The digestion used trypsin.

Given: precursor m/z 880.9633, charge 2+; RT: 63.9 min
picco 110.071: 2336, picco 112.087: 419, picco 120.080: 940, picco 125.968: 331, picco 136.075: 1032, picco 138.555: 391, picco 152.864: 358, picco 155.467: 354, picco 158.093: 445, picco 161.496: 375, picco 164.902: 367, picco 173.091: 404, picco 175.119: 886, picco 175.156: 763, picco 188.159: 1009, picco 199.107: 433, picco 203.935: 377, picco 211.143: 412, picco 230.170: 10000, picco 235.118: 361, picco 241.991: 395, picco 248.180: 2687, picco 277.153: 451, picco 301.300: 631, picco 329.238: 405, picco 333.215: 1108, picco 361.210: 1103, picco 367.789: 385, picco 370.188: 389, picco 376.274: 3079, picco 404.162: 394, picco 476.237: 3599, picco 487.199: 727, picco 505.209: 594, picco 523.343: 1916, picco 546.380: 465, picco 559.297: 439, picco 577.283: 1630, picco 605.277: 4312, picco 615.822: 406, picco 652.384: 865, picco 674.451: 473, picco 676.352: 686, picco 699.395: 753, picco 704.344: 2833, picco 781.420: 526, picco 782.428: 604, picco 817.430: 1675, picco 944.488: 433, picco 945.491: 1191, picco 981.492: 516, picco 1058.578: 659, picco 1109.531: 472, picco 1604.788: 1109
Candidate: (+229.16)-MDEVIYEEFK(+229.16)
Certainty: 0.99
Alternatives: n/a
Calculated mass: 1759.9108 Da
Precursor error: +0.7 ppm
Precursor neutral mass: 1759.912 Da
Order not shown by the fragments: none
Peak annotations:
picco 110.071: 2336 <n/a>, picco 112.087: 419 <n/a>, picco 120.080: 940 <F immonium>, picco 125.968: 331 <n/a>, picco 136.075: 1032 <Y immonium>, picco 138.555: 391 <n/a>, picco 152.864: 358 <n/a>, picco 155.467: 354 <n/a>, picco 158.093: 445 <n/a>, picco 161.496: 375 <n/a>, picco 164.902: 367 <n/a>, picco 173.091: 404 <n/a>, picco 175.119: 886 <n/a>, picco 175.156: 763 <n/a>, picco 188.159: 1009 <n/a>, picco 199.107: 433 <n/a>, picco 203.935: 377 <n/a>, picco 211.143: 412 <n/a>, picco 230.170: 10000 <tag ion>, picco 235.118: 361 <n/a>, picco 241.991: 395 <n/a>, picco 248.180: 2687 <n/a>, picco 277.153: 451 <IY internal>, picco 301.300: 631 <n/a>, picco 329.238: 405 <n/a>, picco 333.215: 1108 <a1>, picco 361.210: 1103 <b1>, picco 367.789: 385 <n/a>, picco 370.188: 389 <n/a>, picco 376.274: 3079 <y1>, picco 404.162: 394 <n/a>, picco 476.237: 3599 <b2>, picco 487.199: 727 <n/a>, picco 505.209: 594 <n/a>, picco 523.343: 1916 <y2>, picco 546.380: 465 <n/a>, picco 559.297: 439 <n/a>, picco 577.283: 1630 <a3>, picco 605.277: 4312 <b3>, picco 615.822: 406 <n/a>, picco 652.384: 865 <y3>, picco 674.451: 473 <n/a>, picco 676.352: 686 <a4>, picco 699.395: 753 <n/a>, picco 704.344: 2833 <b4>, picco 781.420: 526 <y4>, picco 782.428: 604 <n/a>, picco 817.430: 1675 <b5>, picco 944.488: 433 <y5>, picco 945.491: 1191 <n/a>, picco 981.492: 516 <n/a>, picco 1058.578: 659 <n/a>, picco 1109.531: 472 <b7>, picco 1604.788: 1109 <n/a>